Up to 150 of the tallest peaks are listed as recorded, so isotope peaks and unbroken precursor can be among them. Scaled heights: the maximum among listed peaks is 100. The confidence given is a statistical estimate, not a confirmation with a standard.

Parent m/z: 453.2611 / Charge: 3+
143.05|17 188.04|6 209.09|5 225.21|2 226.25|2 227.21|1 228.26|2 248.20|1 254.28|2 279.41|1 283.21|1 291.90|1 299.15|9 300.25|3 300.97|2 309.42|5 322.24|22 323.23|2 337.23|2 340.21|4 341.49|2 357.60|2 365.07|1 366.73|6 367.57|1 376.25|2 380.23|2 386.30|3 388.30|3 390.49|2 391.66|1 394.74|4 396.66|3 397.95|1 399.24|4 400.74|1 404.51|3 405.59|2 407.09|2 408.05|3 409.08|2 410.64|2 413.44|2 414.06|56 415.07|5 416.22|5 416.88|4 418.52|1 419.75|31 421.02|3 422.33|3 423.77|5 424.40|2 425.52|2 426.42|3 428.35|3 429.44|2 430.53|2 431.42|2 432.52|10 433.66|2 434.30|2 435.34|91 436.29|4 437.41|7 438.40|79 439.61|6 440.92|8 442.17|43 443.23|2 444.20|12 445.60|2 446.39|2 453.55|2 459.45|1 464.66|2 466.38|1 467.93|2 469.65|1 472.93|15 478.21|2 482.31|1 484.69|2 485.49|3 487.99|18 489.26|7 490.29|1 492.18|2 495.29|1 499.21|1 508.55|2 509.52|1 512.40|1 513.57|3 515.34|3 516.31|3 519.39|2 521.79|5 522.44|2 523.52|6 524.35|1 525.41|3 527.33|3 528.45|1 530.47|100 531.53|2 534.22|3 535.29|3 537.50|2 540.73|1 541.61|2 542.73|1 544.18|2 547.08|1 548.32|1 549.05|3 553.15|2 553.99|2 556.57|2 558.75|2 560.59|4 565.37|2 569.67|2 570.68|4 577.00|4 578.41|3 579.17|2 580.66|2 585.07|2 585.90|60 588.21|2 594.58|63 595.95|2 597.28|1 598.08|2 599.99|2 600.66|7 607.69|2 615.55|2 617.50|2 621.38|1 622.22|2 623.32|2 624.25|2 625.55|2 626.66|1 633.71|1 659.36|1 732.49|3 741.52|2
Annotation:
m/z 143.05: a1
m/z 299.15: b2
m/z 376.25: y3
m/z 414.06: b3
m/z 415.07: b3 M+1
m/z 435.34: b7(2+)
m/z 472.93: y8(2+)
m/z 489.26: y4
m/z 490.29: y4 M+1
m/z 527.33: b4
m/z 528.45: b4 M+1
m/z 530.47: y9(2+)
m/z 594.58: y10(2+)
m/z 732.49: y6
Ranked matches:
#1 [Carbamidomethyl]-LQDLVDKLQTK (prob. 90%)
Bonds covered: 7 of 10
Precursor neutral mass: 1356.761 Da

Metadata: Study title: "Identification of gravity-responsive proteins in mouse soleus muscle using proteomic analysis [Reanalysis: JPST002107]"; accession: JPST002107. Taxonomy: Mus musculus. The sample: strain: C57BL/6J; material: soleus muscle; treatment: hindlimb unloading. Protease: trypsin. Instrument of acquisition: LTQ Orbitrap Elite. Fragment masses are of low resolution, good to about 0.5 m/z.